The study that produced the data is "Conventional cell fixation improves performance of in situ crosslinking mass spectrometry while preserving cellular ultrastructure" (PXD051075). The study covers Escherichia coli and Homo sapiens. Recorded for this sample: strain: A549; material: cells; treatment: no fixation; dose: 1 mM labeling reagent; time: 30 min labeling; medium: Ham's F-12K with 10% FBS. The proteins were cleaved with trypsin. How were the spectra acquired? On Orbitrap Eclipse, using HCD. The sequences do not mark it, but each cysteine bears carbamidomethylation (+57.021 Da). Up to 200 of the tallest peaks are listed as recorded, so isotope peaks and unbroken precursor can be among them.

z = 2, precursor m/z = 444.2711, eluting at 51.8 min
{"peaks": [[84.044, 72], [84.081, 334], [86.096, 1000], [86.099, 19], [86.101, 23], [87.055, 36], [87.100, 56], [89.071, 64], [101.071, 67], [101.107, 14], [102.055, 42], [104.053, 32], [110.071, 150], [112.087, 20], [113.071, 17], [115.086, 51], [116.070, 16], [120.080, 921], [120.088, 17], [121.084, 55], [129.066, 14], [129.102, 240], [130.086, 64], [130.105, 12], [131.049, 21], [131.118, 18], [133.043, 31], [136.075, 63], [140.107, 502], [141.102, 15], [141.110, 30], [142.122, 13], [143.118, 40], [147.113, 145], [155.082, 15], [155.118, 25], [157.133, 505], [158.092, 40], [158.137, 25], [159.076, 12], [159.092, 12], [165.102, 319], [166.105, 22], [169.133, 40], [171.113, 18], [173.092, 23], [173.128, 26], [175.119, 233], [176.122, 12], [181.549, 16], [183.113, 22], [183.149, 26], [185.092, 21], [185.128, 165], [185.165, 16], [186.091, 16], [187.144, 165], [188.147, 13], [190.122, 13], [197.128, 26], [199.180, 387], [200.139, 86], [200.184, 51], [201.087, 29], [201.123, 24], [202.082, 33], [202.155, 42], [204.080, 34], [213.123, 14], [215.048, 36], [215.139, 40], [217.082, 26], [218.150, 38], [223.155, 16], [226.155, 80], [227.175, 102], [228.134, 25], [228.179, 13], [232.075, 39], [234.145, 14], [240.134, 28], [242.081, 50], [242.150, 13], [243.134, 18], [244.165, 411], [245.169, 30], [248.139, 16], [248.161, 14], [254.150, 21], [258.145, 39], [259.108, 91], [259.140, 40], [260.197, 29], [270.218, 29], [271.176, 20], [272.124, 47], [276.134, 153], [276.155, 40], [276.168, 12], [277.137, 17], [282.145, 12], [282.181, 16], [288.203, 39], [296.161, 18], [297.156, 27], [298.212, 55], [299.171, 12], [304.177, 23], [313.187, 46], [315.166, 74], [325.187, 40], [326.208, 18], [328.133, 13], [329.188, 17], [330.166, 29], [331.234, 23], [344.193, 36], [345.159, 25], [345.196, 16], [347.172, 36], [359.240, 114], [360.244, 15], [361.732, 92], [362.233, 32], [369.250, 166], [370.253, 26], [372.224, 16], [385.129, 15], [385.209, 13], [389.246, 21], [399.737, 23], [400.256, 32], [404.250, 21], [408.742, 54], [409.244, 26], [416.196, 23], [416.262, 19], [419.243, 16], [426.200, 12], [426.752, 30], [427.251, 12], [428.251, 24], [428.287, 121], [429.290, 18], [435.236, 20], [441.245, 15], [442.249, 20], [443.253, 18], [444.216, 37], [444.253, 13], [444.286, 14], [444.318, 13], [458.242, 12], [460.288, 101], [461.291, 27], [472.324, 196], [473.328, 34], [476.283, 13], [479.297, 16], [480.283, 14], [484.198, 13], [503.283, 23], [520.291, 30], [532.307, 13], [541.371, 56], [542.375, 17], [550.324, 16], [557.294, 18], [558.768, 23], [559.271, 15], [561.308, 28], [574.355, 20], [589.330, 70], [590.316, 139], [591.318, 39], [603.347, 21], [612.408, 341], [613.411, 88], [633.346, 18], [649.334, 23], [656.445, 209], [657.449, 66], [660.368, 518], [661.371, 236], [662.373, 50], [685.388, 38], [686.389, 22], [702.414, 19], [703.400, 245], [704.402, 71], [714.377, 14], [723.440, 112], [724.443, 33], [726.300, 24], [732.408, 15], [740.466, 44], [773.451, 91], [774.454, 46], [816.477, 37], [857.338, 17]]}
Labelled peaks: {"147.113": "y1", "244.165": "y2", "428.287": "y3", "541.371": "y4", "612.408": "y5", "740.466": "y6", "276.134": "b2", "347.172": "b3", "129.102": "y1-H2O", "130.086": "y1-NH3", "226.155": "y2-H2O", "723.440": "y6-NH3", "259.108": "b2-NH3", "442.249": "b4-H2O", "248.139": "a2", "313.187": "internal QAL", "369.250": "internal ALK[Propionyl]", "84.044": "Imm-Q-NH3", "84.081": "Imm-K-NH3", "86.096": "Imm-L/I", "101.071": "Imm-Q", "101.107": "Imm-K", "120.080": "Imm-F", "121.084": "Imm-F M+1", "130.105": "y1-H2O M+1", "245.169": "y2 M+1", "277.137": "b2 M+1", "370.253": "internal ALK[Propionyl] M+1", "429.290": "y3 M+1", "542.375": "y4 M+1", "613.411": "y5 M+1", "724.443": "y6-NH3 M+1"}
Candidates, best first:
#1 FQALK[Propionyl]PK - 90%
Monoisotopic mass: 886.5276 Da; Matched intensity: 36%; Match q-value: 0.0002; Protein: EH domain-containing protein 1 (EHD1, Q9H4M9); Location: 371-377; Taxon: Homo sapiens; Measured neutral mass: 886.528 Da; Order not shown by the fragments: none